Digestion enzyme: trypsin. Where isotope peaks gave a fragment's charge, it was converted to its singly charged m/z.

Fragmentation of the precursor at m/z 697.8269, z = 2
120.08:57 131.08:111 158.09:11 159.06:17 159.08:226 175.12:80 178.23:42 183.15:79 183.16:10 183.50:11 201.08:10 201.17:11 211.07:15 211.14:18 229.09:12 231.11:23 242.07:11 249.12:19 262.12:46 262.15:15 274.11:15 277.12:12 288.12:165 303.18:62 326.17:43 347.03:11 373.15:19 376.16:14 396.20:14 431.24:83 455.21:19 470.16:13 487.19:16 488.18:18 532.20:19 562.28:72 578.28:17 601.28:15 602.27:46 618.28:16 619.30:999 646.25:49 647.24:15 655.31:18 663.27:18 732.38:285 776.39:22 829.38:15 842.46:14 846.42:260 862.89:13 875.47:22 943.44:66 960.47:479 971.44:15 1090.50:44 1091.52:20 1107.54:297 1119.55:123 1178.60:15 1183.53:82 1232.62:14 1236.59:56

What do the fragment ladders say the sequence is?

Precursor at m/z 697.8269 and 2+, hence neutral mass 1393.639 Da.

y series read C-terminus first; origin at water plus a proton (19.018):
y1 175.12: +156.10 = R
y2 303.18: +128.06 = Q
y3 431.24: +128.06 = Q
y4 562.28: +131.04 = M
y5 619.30: +57.02 = G
y6 732.38: +113.08 = L/I
y7 846.42: +114.04 = N
y8 960.47: +114.05 = N
y9 1107.54: +147.07 = F
y10 1236.59: +129.05 = E
Delta (MH+ - last y): 158.06 = a mass that would fit A + S, or G + T

The b series goes from the N-terminus, and its starting value is a proton (1.007):
b2 159.08: +158.07 = a mass that would fit A + S, or G + T
b3 288.12: +129.04 = E
b ion 663.27: +375.15 = an unresolved gap

Reading, N- to C-terminus: <gap 158.07>EFNNLGMQQR (unresolved stretches are given as masses). Mass does not tell L from I, so L stands for either.

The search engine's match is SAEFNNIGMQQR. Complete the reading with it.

SA weighs 158.069, for the gap of 158.07.
Whole peptide: calculated 1393.641 Da, measured 1393.639.

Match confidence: near certain, 99%
Peak labels: 175.12 [y1], 303.18 [y2], 431.24 [y3], 562.28 [y4], 619.30 [y5], 732.38 [y6], 846.42 [y7], 960.47 [y8], 1107.54 [y9], 1236.59 [y10], 159.08 [b2], 288.12 [b3], 663.27 [b6], 158.09 [y1-17], 602.27 [y5-17], 943.44 [y8-17], 1090.50 [y9-17], 532.20 [b5-17], 646.25 [b6-17], 131.08 [a2], 229.09 [int(NN)], 249.12 [int(EF-28)], 262.12 [int(FN)], 277.12 [int(EF)], 376.16 [int(FNN)], 120.08 [imm. F]